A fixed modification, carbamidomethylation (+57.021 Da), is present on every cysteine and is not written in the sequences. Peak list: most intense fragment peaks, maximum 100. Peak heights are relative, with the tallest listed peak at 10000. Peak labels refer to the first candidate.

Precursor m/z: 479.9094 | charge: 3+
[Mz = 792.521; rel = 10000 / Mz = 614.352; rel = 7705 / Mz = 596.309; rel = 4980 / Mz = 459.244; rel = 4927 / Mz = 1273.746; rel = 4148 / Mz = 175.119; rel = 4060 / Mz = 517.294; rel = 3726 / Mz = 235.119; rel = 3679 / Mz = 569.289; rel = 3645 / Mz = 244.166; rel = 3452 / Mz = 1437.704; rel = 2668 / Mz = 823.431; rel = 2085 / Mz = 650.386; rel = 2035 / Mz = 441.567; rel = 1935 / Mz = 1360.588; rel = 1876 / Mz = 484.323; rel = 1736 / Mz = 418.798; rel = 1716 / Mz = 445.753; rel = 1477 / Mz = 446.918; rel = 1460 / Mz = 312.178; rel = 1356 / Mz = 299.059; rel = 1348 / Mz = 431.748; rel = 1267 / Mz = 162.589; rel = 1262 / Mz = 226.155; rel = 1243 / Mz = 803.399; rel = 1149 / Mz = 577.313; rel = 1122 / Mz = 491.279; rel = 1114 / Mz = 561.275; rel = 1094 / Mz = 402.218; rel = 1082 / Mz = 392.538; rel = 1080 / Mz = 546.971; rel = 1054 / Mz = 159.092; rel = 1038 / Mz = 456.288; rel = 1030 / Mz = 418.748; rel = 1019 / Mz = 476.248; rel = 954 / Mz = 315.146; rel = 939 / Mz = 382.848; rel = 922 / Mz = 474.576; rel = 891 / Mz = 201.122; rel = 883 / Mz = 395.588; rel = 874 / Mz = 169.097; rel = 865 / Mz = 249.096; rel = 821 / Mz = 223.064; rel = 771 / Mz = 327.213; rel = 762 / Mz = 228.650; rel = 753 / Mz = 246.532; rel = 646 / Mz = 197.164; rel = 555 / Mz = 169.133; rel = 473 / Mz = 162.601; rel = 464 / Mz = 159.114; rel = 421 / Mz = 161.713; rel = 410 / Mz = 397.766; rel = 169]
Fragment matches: {"y1": 175.119, "y2": 312.178, "y3": 459.244, "y4": 596.309, "y6": 823.431, "y7++": 476.248, "y8++": 569.289, "y10+++": 441.567, "p": 1437.704, "imm W": 159.092}
Matches:
1) DGKWQNIHFHR: 99%
Calculated monoisotopic mass: 1436.7062 Da
Error: +0.1 ppm
Intensity explained: 28%
Bonds covered: 8 of 10
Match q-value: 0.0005
Measured neutral mass: 1436.706 Da

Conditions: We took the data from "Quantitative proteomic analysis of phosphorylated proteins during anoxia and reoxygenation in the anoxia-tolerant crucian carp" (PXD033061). The sample material stems from Carassius carassius. Proteins were digested with trypsin. Tandem mass spectra were obtained on Q Exactive.